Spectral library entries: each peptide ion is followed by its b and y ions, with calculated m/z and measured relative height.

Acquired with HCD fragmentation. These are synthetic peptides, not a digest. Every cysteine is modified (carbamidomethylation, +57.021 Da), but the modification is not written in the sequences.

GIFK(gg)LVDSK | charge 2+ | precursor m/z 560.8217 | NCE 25
147.113, 5 y1+
171.113, 9 b2+
234.145, 27 y2+
318.181, 4 b3+
349.172, 23 y3+
402.235, 2 y6++
448.240, 17 y4+
475.769, 67 y7++
532.311, 12 y8++
560.319, 45 b4+
561.324, 100 y5+
673.403, 11 b5+
772.472, 14 b6+
803.462, 21 y6+
887.499, 16 b7+
950.531, 39 y7+
974.531, 3 b8+

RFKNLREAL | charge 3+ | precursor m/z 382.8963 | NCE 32
132.102, 100 y1+
203.139, 21 y2+
304.177, 26 b2+
330.203, 11 b5++
408.254, 24 b6++
432.272, 16 b3+
472.775, 54 b7++
488.283, 30 y4+
508.293, 23 b8++
601.367, 43 y5+
715.410, 24 y6+

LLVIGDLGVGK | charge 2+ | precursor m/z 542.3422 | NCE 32
204.134, 9 y2+
227.175, 100 b2+
303.203, 5 y3+
326.244, 25 b3+
360.224, 13 y4+
379.724, 2 y8++
429.258, 2 y9++
473.308, 17 y5+
588.335, 5 y6+
645.357, 53 y7+
758.441, 50 y8+
857.509, 49 y9+
970.593, 4 y10+

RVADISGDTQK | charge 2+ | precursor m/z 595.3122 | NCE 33
147.113, 28 y1+
256.177, 2 b2+
275.171, 9 y2+
321.682, 3 b6++
327.214, 4 b3+
376.219, 24 y3+
407.706, 3 b8++
442.241, 52 b4+
458.230, 7 b9++
491.246, 2 y4+
548.267, 4 y5+
555.325, 24 b5+
635.299, 5 y6+
642.357, 17 b6+
699.378, 15 b7+
748.384, 10 y7+
814.405, 100 b8+
863.411, 1 y8+
915.453, 28 b9+
934.448, 2 y9+
1033.516, 2 y10+
1043.512, 21 b10+